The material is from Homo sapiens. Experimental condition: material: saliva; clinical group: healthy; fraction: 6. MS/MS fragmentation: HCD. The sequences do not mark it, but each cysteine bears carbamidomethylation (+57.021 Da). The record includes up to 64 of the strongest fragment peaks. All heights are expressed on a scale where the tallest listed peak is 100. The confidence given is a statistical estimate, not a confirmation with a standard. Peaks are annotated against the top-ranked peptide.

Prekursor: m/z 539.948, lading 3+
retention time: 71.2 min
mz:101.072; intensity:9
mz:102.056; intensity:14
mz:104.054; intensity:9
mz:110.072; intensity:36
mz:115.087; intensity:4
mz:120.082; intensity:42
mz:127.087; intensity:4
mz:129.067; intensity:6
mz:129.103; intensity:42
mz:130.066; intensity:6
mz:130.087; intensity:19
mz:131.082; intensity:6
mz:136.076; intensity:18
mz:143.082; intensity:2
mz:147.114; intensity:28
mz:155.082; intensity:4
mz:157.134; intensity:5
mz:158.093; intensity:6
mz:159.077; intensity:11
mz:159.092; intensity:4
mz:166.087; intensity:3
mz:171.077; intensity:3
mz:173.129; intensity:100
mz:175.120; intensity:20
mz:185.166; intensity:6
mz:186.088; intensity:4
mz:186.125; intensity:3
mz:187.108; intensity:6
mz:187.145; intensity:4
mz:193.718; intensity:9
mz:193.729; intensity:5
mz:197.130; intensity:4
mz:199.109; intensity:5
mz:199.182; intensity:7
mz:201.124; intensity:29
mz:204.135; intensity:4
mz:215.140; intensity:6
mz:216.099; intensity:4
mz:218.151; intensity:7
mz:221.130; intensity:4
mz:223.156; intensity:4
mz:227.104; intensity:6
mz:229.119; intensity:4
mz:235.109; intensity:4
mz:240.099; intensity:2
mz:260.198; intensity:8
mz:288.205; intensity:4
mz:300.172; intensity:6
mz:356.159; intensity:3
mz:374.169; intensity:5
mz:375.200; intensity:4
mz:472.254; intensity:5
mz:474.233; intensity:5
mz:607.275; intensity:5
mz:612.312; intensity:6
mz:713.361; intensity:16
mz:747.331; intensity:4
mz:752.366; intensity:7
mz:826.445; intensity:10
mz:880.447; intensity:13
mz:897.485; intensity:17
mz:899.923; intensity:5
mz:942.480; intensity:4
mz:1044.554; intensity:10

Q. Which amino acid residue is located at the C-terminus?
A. K, that is, lysine.

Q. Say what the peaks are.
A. 147.114 (y(1) +K), 218.151 (y(2) +A), 612.312 (y(6)), 713.361 (y(7) +T), 826.445 (y(8) +I), 897.485 (y(9) +A), 1044.554 (y(10) +F), 201.124 (b(2) +SL), 129.103 (y(1)-H2O), 130.087 (y(1)-NH3), 173.129 (a(2)), 131.082 (internal SA-CO), 158.093 (internal AN-CO), 159.077 (internal SA), 186.088 (internal AN), 187.145 (internal IT-CO), 197.130 (internal IT-H2O), 215.140 (internal IT), 216.099 (internal NT), 374.169 (internal SANT), 102.056 (imm E), 110.072 (imm H), 120.082 (imm F)

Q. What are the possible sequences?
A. {"SLSANTFAITGHAEAK": "99%"}

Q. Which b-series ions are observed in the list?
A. b2.